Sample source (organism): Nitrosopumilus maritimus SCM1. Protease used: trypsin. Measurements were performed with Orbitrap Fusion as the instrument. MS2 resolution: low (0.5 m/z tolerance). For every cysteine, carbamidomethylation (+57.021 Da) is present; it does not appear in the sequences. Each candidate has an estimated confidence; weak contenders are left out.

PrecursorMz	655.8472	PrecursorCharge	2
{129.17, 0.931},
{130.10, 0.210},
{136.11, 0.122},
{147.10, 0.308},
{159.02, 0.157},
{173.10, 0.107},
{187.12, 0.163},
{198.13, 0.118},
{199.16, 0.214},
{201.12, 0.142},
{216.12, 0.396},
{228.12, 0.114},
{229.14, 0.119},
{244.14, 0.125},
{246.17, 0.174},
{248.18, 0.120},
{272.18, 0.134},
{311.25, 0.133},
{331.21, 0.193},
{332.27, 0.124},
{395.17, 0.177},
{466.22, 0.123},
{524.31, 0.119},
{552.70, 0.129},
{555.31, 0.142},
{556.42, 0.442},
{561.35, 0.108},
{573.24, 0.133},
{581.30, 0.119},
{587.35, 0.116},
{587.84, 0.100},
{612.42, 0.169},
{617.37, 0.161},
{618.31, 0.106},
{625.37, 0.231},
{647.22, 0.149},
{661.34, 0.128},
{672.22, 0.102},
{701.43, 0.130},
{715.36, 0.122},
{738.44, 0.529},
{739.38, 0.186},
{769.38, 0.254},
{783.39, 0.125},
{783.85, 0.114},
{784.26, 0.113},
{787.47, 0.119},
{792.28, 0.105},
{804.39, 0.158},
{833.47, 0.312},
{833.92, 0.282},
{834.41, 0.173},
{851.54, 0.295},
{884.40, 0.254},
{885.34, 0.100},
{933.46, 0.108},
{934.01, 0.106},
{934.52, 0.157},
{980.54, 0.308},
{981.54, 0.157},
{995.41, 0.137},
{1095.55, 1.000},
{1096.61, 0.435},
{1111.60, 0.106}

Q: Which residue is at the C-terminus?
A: K (lysine).

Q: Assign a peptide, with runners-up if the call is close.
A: SKDEILTEFTK (99%)

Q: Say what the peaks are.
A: y9 (1095.55); y1-H2O (129.17); y6 (738.44); y9 13C (1096.61); b2 (216.12); y1 (147.10); y8 (980.54); y7 (851.54); b7-H2O (769.38); y5 (625.37); b2-NH3 (199.16); b3 (331.21); y6 13C (739.38); y3 (395.17); y10^2 (612.42); y8 13C (981.54); b5-H2O (555.31); b5 (573.24); y2 (248.18); b7 (787.47); y4 (524.31); b2-H2O (198.13)